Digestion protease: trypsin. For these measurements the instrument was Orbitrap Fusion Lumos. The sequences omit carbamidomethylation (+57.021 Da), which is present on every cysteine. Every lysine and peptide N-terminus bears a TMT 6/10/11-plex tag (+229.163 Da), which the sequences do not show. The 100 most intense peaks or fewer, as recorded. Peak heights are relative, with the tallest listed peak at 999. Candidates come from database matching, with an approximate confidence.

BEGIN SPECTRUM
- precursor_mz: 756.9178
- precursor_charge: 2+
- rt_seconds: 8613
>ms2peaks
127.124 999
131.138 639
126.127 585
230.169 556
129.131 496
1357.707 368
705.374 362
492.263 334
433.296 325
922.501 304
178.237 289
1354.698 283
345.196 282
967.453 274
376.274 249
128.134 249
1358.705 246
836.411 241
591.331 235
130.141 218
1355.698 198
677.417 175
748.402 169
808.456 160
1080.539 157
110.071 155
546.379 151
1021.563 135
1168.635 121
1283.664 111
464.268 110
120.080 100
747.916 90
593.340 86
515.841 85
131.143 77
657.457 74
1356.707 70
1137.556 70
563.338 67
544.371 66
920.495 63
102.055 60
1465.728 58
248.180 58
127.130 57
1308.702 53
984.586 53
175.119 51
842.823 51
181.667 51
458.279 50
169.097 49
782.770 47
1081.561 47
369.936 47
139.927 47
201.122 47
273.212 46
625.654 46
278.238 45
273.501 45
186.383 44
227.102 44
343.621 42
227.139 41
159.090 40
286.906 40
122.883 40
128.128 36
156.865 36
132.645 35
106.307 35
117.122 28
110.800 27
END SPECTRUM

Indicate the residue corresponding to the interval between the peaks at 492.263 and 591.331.
Between the peaks lies a gap of 99.068, matching valine (V), for which the residue mass is 99.068.

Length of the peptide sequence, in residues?
A total of 9 residues.

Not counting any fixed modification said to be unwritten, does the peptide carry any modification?
No, none.

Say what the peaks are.
376.274 → y1 +K
433.296 → y2 +G
546.379 → y3 +L
677.417 → y4 +M
808.456 → y5 +M
922.501 → y6 +N
1021.563 → y7 +V
1168.635 → y8 +F
345.196 → b1 +D
492.263 → b2 +F
591.331 → b3 +V
705.374 → b4 +N
836.411 → b5 +M
967.453 → b6 +M
1080.539 → b7 +L
1137.556 → b8 +G
464.268 → a2
563.338 → a3
747.916 → precursor-H2O++
748.402 → precursor-NH3++
120.080 → imm(F)
230.169 → intact tag
126.127 → reporter ion
127.124 → reporter ion
127.130 → reporter ion
128.128 → reporter ion
128.134 → reporter ion
129.131 → reporter ion
130.141 → reporter ion
131.138 → reporter ion
131.143 → reporter ion

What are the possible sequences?
1) DFVNMMLGK [very strong]

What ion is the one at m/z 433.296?
You are looking at y2 at m/z 433.296, which corresponds to the last 2 residues (GK), charge 1+.

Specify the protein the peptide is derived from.
Allograft inflammatory factor 1 like (AIF1L, A0ABI8APK7), residues 169 to 177.

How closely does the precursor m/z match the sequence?
Since the calculated m/z is 756.9196, the error works out to -2.3 ppm.